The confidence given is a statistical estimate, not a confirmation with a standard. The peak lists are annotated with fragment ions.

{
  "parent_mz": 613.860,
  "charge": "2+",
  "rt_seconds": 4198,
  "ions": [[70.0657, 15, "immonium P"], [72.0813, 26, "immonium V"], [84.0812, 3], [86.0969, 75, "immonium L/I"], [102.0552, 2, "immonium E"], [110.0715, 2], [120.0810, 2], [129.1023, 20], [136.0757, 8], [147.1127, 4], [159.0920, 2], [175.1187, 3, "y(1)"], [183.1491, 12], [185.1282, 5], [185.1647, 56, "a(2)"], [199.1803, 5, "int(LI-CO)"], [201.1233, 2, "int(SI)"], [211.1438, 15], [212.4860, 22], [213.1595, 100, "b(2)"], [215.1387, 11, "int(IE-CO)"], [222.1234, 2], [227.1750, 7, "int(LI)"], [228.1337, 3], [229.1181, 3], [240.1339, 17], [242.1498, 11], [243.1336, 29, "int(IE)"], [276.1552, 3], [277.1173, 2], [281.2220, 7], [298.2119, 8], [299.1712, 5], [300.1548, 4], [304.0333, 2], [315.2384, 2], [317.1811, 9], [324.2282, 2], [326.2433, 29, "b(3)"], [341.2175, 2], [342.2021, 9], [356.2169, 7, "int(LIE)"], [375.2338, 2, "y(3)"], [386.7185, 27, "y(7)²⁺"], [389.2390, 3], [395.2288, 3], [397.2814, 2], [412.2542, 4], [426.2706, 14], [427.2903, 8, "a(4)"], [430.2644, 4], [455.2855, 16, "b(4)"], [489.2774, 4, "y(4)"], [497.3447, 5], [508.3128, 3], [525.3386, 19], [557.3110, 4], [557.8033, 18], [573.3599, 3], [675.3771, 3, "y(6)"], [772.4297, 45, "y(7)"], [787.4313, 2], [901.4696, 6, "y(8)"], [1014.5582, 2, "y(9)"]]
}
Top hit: VLIEPSVNSIR
Certainty: 99%
Competing matches: none
Chemical formula: C54H95N15O17
Monoisotopic mass: 1225.7030 Da
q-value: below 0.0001
Source protein: Actin-related protein 2/3 complex subunit 4 (CNAG_01147, J9VL82)
Organism: Cryptococcus neoformans
Neutral mass: 1225.705 Da
Stretches of unproven order: V1-L2, S6-V7, S9-I10

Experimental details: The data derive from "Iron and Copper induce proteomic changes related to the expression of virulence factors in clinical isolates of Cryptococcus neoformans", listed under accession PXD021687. The sample under study is from Cryptococcus neoformans VNI. Digestion enzyme: trypsin. MS/MS acquired on Q Exactive HF.